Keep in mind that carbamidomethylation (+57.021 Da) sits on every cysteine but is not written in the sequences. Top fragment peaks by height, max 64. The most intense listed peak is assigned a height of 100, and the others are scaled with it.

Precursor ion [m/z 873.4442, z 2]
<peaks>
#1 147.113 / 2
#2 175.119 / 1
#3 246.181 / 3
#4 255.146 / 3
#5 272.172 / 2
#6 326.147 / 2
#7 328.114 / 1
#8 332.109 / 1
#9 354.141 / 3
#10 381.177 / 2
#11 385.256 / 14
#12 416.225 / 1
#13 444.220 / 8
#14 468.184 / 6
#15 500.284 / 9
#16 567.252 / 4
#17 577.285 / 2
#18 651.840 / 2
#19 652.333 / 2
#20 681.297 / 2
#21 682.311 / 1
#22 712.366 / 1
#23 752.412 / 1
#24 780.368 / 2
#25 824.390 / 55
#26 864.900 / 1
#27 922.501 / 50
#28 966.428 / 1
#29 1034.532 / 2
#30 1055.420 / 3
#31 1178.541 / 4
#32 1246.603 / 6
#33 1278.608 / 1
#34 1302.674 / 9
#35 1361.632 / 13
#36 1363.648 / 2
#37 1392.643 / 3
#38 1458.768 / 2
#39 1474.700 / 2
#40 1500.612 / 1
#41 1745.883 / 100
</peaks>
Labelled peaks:
175.119	y1 +R
272.172	y2 +P
385.256	y3 +L
500.284	y4 +D
712.366	y6 +PD
922.501	y8 +PL
1302.674	y12
651.840	y12^2+
1458.768	y13 +R
444.220	b4
824.390	b8
1034.532	b10 +PL
1246.603	b12 +PD
1361.632	b13 +D
1474.700	b14 +L
255.146	y2-NH3
416.225	a4
1745.883	precursor
328.114	int(PDD)
381.177	int(PPAD)
Proposed peptide: SAERPPADPLPDDLPR
Certainty: near certain
Modifications: none | Molecular formula: C75H120N22O26 | Calculated mass: 1744.8744 Da | Backbone bonds with an ion: 8 of 15 | Source protein: Eukaryotic translation initiation factor 4B (LOC113503740, A0A7E5WMP7) | Residues: 518-533 | Protein's organism: Trichoplusia ni | Residues whose order the peaks leave open: S1-E3, P5-D8, P9-L10, P11-D12

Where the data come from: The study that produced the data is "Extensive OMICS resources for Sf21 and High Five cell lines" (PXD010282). Species in the dataset: Spodoptera frugiperda and Trichoplusia ni. The sample: strain: High Five; material: cells; extract: tryptic peptides, high pH reversed-phase prefractionated; method: MaxQuant Andromeda peak list, HCD FTMS. Protease for the digest: trypsin. Charge deconvolution was applied to those fragments whose charge was readable.